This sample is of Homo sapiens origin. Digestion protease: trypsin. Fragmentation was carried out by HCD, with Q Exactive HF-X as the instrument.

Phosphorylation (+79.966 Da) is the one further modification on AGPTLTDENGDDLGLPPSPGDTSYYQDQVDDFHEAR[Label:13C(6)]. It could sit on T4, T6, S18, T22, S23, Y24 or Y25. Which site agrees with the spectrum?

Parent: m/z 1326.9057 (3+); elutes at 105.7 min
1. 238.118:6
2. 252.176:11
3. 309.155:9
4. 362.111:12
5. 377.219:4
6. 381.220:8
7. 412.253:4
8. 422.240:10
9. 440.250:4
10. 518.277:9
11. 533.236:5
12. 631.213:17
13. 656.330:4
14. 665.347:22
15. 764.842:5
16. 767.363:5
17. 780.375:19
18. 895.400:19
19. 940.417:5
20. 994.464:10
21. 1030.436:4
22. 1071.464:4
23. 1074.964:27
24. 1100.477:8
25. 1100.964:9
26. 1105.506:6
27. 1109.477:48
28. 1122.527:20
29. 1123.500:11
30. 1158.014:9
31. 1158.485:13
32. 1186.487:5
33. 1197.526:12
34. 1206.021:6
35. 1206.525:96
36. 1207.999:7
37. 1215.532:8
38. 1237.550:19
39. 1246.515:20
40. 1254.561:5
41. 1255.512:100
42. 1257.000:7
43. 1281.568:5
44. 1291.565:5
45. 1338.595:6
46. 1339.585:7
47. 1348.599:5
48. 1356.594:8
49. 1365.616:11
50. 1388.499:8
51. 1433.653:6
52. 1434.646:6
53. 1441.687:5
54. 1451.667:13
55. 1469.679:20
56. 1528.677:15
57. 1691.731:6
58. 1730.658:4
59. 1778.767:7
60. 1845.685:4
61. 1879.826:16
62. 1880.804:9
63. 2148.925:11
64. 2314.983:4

S18 fits y18 2+ at 1074.964, y15 at 1879.826 and y18 at 2148.925; the alternative, T22, fails to. There is a fit between y18 2+ at 1074.964, y15 at 1879.826 and y18 at 2148.925 and S18, and none between y18 2+ at 1074.964, y15 at 1879.826 and y18 at 2148.925 and S23. Compatible with y18 2+ at 1074.964, y15 at 1879.826 and y18 at 2148.925: S18. Not compatible: Y24. Position of the modification: S18. Written out: AGPTLTDENGDDLGLPPS[Phospho]PGDTSYYQDQVDDFHEAR[Label:13C(6)].

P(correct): 99%
Matched peaks: 252.176 [y2] | 309.155 [b4-H2O] | 362.111 [int PPS[Phospho]] | 381.220 [y3] | 412.253 [a5] | 422.240 [b5-H2O] | 440.250 [b5] | 518.277 [y4] | 631.213 [int PPS[Phospho]PGD] | 656.330 [b7] | 665.347 [y5] | 764.842 [y12 2+] | 767.363 [b8-H2O] | 780.375 [y6] | 895.400 [y7] | 940.417 [y15 2+] | 994.464 [y8] | 1071.464 [b11] | 1074.964 [y18 2+] | 1105.506 [y9-NH3] | 1109.477 [y19-H3PO4 2+] | 1122.527 [y9] | 1158.014 [y20-H3PO4 2+] | 1158.485 [a12] | 1186.487 [b12] | 1206.525 [y21-H3PO4 2+] | 1237.550 [y10] | 1246.515 [y21-H2O 2+] | 1255.512 [y21 2+] | 1281.568 [b13-H2O] | 1338.595 [b14-H2O] | 1348.599 [y11-NH3] | 1356.594 [b14] | 1365.616 [y11] | 1441.687 [a15] | 1451.667 [b15-H2O] | 1469.679 [b15] | 1528.677 [y12] | 1691.731 [y13] | 1778.767 [y14] | 1879.826 [y15] | 2148.925 [y18] | 2314.983 [y20-H3PO4]